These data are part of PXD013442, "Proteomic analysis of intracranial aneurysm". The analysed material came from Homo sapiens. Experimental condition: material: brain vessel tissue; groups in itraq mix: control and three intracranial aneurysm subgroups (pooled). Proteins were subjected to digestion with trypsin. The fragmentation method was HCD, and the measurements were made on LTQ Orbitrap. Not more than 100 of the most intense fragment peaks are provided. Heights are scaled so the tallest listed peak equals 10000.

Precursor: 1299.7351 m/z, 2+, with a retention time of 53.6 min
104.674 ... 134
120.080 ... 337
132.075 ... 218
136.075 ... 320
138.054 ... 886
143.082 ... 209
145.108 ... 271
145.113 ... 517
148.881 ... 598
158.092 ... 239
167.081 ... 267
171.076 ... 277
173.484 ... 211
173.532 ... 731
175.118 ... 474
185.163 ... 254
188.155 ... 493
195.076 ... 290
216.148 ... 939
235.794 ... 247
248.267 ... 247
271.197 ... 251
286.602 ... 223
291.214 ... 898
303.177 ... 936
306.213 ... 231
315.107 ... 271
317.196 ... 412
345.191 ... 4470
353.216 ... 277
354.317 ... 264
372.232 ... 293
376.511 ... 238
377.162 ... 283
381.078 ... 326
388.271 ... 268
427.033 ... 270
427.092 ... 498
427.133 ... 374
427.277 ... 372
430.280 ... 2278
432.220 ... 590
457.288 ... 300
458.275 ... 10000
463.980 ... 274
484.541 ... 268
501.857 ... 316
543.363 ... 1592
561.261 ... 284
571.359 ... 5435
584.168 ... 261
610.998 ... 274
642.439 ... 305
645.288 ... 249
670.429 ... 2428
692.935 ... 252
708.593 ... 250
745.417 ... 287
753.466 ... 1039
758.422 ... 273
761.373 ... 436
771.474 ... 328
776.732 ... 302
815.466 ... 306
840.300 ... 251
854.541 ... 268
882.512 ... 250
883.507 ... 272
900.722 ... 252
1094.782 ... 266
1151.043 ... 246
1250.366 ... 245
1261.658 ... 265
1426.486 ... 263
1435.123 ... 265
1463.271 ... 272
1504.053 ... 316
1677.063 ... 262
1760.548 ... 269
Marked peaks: 175.118 (y1) | 303.177 (y2) | 432.220 (y3) | 561.261 (y4) | 761.373 (y6) | 216.148 (b1) | 345.191 (b2) | 458.275 (b3) | 571.359 (b4) | 670.429 (b5) | 771.474 (b6) | 158.092 (y1-NH3) | 753.466 (b6-H2O) | 882.512 (b7-H2O) | 188.155 (a1) | 317.196 (a2) | 430.280 (a3) | 543.363 (a4) | 457.288 (int(PSK(itraq4))) | 145.108 (tag ion) | 883.507 (b7-H2O 13C)
Possible peptides:
* (itraq4)-AELLVTEAPSK(itraq4)PITVTVEEQR [very strong, 99%]
Mods: an iTRAQ 4-plex tag on the N-terminus and an iTRAQ 4-plex tag on K11; Calculated mass: 2597.4520 Da; Explained intensity: 65%; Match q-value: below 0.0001; Source protein: Basement membrane-specific heparan sulfate proteoglycan core protein (HSPG2, P98160); Location: 1759-1779; Protein's organism: Homo sapiens; Neutral mass: 2597.456 Da; Residues the ladder does not order: E7-V15, T16-V17